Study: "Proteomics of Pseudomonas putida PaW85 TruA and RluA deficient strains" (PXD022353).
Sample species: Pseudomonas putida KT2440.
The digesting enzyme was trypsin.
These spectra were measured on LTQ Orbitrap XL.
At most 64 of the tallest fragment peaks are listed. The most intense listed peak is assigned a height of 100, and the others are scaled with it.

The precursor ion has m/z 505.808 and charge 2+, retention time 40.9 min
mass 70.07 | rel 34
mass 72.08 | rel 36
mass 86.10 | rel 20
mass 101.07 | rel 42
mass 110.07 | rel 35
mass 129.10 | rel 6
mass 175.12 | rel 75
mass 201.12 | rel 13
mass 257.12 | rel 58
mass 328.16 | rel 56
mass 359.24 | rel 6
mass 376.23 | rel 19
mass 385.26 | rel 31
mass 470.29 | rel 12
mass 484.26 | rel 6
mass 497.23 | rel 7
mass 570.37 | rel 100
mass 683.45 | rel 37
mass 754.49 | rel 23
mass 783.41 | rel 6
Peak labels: y1 175.12; y3 385.26; y5 570.37; y6 683.45; y7 754.49; y9++ 470.29; b3 257.12; b4 328.16; a2 101.07; P immonium 70.07; L/I immonium 86.10
Candidate: AGQAIGKPLR
Probability correct: 0.99
Also possible: none
Modifications: none | Chemical formula: C44H79N15O12 | Monoisotopic mass: 1009.6033 Da | Share of listed intensity explained: 78% | Protein's organism: Pseudomonas putida | Precursor neutral mass: 1009.601 Da